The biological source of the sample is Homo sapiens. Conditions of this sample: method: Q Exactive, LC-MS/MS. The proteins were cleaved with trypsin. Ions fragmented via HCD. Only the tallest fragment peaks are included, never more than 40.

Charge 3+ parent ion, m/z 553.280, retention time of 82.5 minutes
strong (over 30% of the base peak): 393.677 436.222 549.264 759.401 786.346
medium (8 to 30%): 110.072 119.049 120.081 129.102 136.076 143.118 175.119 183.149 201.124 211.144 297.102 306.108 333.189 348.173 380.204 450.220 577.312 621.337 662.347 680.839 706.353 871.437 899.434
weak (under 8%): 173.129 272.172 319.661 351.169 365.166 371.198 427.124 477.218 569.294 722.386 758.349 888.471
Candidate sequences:
  ARHGFC[+57.0215]GIPITDTGR, almost certain, 99%
PTMs: carbamidomethylation on C6 | Formula: C70H112N24O21S | Monoisotopic mass: 1656.8155 Da | Share of listed intensity explained: 67% | Bonds covered: 8 of 14 | Protein match: Inosine-5'-monophosphate dehydrogenase 2 (IMPDH2, P12268)
Labelled peaks: [(110.072, "immonium H"), (120.081, "immonium F"), (175.119, "y1"), (183.149, "int IP-CO"), (211.144, "int IP"), (333.189, "y3"), (365.166, "b6²⁺"), (371.198, "y7-H2O²⁺"), (380.204, "y7²⁺"), (393.677, "b7²⁺"), (450.220, "b8²⁺"), (549.264, "y5"), (569.294, "b5"), (662.347, "y6"), (758.349, "a7"), (759.401, "y7"), (786.346, "b7"), (871.437, "a8"), (899.434, "b8")]